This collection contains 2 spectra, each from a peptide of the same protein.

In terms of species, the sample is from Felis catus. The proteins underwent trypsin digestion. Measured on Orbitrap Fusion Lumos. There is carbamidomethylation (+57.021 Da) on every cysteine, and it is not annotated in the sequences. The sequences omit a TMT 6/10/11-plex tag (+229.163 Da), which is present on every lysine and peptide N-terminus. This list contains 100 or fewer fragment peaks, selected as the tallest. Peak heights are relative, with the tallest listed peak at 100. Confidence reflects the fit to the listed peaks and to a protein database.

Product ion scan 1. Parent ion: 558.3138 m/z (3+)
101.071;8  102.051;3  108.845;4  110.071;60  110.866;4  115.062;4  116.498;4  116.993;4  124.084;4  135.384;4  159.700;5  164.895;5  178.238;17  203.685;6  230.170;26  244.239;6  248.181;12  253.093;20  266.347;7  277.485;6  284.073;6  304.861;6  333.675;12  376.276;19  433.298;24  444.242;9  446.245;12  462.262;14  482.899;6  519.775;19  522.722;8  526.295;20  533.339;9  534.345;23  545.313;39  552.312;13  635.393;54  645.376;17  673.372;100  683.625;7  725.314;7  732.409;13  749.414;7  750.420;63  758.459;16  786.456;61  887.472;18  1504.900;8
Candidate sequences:
* DTVQIHDTTGK 0.99
Labelled peaks: 101.071 [Q immonium], 110.071 [H immonium], 230.170 [intact tag], 253.093 [internal-HD], 376.276 [y1], 433.298 [y2], 444.242 [y6++], 446.245 [b2], 462.262 [b6++], 519.775 [b7++], 534.345 [y3], 545.313 [b3], 552.312 [precursor-H2O+++], 635.393 [y4], 645.376 [a4], 673.372 [b4], 732.409 [y5-H2O], 750.420 [y5], 758.459 [a5], 786.456 [b5], 887.472 [y6]

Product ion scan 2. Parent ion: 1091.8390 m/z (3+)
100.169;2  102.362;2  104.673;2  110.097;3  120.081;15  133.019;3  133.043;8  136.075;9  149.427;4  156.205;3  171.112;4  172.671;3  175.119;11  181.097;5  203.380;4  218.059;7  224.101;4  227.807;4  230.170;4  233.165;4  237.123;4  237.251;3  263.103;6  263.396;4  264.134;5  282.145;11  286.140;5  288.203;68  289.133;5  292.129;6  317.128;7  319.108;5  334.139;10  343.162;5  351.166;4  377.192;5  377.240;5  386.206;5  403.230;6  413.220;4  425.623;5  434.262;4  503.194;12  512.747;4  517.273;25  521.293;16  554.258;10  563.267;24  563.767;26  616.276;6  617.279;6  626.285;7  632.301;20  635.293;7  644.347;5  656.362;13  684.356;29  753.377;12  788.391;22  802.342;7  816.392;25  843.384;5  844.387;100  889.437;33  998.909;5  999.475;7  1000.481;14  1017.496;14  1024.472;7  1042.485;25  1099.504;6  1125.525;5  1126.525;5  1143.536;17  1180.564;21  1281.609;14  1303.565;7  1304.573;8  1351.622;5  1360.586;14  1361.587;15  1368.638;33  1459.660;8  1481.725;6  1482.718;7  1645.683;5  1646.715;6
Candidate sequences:
* FGSYCPTTCGVADFLSTYQTGVDNDLR 0.99
Labelled peaks: 120.081 [F immonium], 133.043 [C(cam) immonium], 136.075 [Y immonium], 171.112 [internal-VA], 175.119 [y1], 218.059 [internal-CG], 230.170 [intact tag], 263.103 [internal-DF], 264.134 [internal-YQ-CO], 286.140 [internal-VAD], 288.203 [y2], 292.129 [internal-YQ], 317.128 [internal-CGV], 319.108 [internal-TCG], 334.139 [internal-ADF], 343.162 [internal-NDL], 377.240 [b1], 386.206 [y3-NH3], 403.230 [y3], 434.262 [b2], 517.273 [y4], 521.293 [b3], 616.276 [internal-PTTCGV], 632.301 [y5], 656.362 [a4], 684.356 [b4], 788.391 [y7], 816.392 [a5], 844.387 [b5], 889.437 [y8], 1017.496 [y9], 1024.472 [b7-H2O], 1042.485 [b7], 1125.525 [b8-H2O], 1126.525 [b8-H2O iso1], 1143.536 [b8], 1180.564 [y10], 1281.609 [y11], 1303.565 [b9], 1304.573 [b9 iso1], 1351.622 [y12-NH3], 1360.586 [b10], 1361.587 [b10 iso1], 1368.638 [y12], 1459.660 [b11], 1481.725 [y13], 1482.718 [y13 iso1]

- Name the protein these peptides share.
  Fibrinogen C-terminal domain-containing protein (FGG, A0ABI7YZQ5).

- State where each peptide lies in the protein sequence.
  FGSYCPTTCGVADFLSTYQTGVDNDLR (41-67), DTVQIHDTTGK (167-177).

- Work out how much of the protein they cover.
  They cover 8% of the protein, 38 of its 448 residues.